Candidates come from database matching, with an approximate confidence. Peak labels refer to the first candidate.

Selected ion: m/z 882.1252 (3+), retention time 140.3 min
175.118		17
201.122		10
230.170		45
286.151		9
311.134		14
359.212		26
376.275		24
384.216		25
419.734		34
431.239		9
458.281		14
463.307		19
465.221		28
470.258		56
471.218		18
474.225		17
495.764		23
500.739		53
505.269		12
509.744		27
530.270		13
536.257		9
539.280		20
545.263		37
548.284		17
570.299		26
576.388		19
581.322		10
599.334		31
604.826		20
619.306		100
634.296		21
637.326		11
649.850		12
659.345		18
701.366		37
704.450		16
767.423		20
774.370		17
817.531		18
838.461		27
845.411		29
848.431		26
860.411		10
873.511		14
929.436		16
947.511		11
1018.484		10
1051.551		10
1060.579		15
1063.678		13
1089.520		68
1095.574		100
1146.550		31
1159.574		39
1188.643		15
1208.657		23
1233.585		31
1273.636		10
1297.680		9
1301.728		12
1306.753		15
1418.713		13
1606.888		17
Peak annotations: y1 at 175.118 | y5 at 634.296 | y10 at 1159.574 | b4 at 619.306 | b7 at 860.411 | b9 at 1018.484 | b10 at 1089.520 | b12 at 1273.636 | y5-CH4SO at 570.299 | y10-CH4SO at 1095.574 | y11-CH4SO at 1208.657 | b3-H2O at 470.258 | b8-H2O at 929.436 | int PSGSAA at 471.218 | whole tag at 230.170
Best candidate: [+229.1629]-NSGMPSGSAAIAVLPVTLDTPM[+15.9949]NR
Confidence: 90%
Modifications: a TMT 6/10/11-plex tag on the N-terminus and oxidation on M22
Elemental formula: C109[13C]4H191N30[15N]O37S2
Calculated mass: 2643.3563 Da
Share of listed intensity explained: 37%
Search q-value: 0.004
Stretches of unproven order: N1-M4, P5-G7, S8-A9, I11-A12, V13-L14, P15-D19, T20-N23
Probable second peptide in the scan: [+229.1629]-NAPSPAATSSLAISGMIADEVQQR (3+, m/z 881.79): y3 at 431.239 | b4 at 599.334 | y5 at 659.345 | b6 at 767.423 | y6 at 774.370 | b7 at 838.461 | y7 at 845.411 | y10 at 1146.550 | y11 at 1233.585 | b12 at 1297.680

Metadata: organism=Felis catus. Experimental condition: material: kidney cortex. Proteins were cut into peptides with trypsin. What were the spectra measured on? Orbitrap Fusion Lumos.